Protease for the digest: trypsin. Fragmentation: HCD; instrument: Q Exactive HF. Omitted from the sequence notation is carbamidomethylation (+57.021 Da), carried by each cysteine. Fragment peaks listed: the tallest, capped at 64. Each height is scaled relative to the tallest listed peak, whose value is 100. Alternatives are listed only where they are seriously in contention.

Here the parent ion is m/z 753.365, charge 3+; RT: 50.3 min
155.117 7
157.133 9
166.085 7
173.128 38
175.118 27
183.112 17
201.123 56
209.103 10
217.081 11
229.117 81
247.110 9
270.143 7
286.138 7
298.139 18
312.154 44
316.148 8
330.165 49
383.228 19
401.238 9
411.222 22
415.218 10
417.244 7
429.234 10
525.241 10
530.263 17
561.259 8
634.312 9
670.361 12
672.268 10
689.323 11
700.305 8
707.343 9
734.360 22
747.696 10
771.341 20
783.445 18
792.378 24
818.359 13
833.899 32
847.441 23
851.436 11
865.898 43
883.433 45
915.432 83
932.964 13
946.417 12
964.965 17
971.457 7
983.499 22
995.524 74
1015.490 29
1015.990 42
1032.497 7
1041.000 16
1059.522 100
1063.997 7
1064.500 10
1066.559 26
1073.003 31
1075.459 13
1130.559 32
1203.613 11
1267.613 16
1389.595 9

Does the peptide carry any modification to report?
Yes. Modification list: oxidation on M6 and oxidation on M16.

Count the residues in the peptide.
Its length is 20 residues.

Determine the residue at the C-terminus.
R = arginine.

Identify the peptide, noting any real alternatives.
#1 IDTVVM[Oxidation]STQHAPDIGM[Oxidation]NQLR 99%

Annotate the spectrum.
y1+ 175.118; a2+ 201.123; internal HA 209.103; internal DT 217.081; b2+ 229.117; internal VM[Oxidation] 247.110; internal DIG 286.138; internal DTV-H2O 298.139; b3-H2O+ 312.154; internal DTV 316.148; b3+ 330.165; a4+ 401.238; b4-H2O+ 411.222; internal DTVV 415.218; b4+ 429.234; y9++ 530.263; y11++ 634.312; y6-CH4SO+ 670.361; y6+ 734.360; p-NH3+++ 747.696; y7-CH4SO+ 783.445; y14++ 792.378; y15-CH4SO++ 833.899; y7+ 847.441; y15++ 865.898; y16-CH4SO++ 883.433; y16++ 915.432; y17-CH4SO++ 932.964; y17++ 964.965; y9-CH4SO+ 995.524; y18++ 1015.490; y18++ isotope 1015.990; y19-CH4SO++ 1041.000; y9+ 1059.522; y19-H2O++ 1063.997; y19-H2O++ isotope 1064.500; y10-CH4SO+ 1066.559; y19++ 1073.003; y10+ 1130.559; y11-CH4SO+ 1203.613; y11+ 1267.613
Another precursor seems to contribute: IATSSGEILGEQEQEQEQER, charge 3, m/z 754.35; its peaks: y4+ 561.259; y5+ 689.323; y6+ 818.359; y7+ 946.417; y8+ 1075.459